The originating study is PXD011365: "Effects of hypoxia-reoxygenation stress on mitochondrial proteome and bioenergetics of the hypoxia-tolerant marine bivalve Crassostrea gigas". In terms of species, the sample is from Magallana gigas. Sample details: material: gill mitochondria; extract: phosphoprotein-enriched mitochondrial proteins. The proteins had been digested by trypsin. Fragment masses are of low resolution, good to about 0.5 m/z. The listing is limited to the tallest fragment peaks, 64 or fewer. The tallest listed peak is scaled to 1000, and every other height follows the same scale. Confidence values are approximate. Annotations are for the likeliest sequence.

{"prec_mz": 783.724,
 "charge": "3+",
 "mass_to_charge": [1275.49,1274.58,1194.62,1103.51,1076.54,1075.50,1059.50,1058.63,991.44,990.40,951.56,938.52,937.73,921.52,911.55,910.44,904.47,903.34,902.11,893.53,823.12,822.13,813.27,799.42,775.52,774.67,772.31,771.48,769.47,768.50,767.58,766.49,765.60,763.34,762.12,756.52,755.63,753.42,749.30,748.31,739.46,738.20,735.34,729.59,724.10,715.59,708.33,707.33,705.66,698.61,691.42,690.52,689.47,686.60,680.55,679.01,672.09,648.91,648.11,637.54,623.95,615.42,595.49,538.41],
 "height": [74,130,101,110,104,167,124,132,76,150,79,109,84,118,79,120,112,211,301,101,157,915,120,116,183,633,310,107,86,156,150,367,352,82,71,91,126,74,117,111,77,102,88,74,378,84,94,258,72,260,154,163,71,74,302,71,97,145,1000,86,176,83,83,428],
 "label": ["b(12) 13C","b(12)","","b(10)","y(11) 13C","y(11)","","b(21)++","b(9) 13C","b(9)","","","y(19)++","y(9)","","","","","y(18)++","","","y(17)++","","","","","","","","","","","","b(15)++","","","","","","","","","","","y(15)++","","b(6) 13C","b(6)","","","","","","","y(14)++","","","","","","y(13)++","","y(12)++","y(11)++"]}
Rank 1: VDFNAC(cam)PVSIGNPGPSFLSGVSK
Confidence in the match: very likely, 90%
Competing matches: none in contention
Intensity explained: 37%; Measured neutral mass: 2348.150 Da